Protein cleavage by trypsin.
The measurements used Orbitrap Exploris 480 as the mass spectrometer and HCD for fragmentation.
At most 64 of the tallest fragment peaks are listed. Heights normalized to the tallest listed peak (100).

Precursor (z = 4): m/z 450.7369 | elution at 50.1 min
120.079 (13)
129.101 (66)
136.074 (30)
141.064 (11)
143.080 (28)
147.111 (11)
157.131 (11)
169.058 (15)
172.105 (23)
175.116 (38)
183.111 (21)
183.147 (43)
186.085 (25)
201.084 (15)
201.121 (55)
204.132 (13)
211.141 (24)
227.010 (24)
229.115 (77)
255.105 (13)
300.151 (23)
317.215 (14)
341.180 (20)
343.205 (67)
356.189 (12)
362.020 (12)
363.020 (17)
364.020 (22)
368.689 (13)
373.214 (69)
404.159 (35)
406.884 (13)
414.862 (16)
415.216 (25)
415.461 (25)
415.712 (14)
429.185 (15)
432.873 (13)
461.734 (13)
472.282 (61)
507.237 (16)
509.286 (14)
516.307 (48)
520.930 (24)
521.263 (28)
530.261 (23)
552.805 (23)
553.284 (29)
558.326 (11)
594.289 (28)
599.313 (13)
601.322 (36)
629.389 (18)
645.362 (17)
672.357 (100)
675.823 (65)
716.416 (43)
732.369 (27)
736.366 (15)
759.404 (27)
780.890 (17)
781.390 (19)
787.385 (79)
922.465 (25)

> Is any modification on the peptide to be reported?
Nope.

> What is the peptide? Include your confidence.
AAPPLYGAHYNSSKPAR
Assignment confidence: 0.99

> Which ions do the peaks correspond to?
136.07,imm(Y)
143.08,b(2)
172.11,y(3) 2+
175.12,y(1)
343.21,y(3)
429.19,internal YGAH
461.73,y(8) 2+
520.93,y(14) 3+
521.26,b(10) 2+
530.26,y(9) 2+
553.28,y(15) 3+
558.33,y(5)
594.29,y(11) 2+
599.31,internal PPLYGA
645.36,y(6)
675.82,y(12) 2+
732.37,y(13) 2+
759.40,y(7)
780.89,y(14) 2+
781.39,y(14) 2+ iso1
922.47,y(8)

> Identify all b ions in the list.
b2 and b10.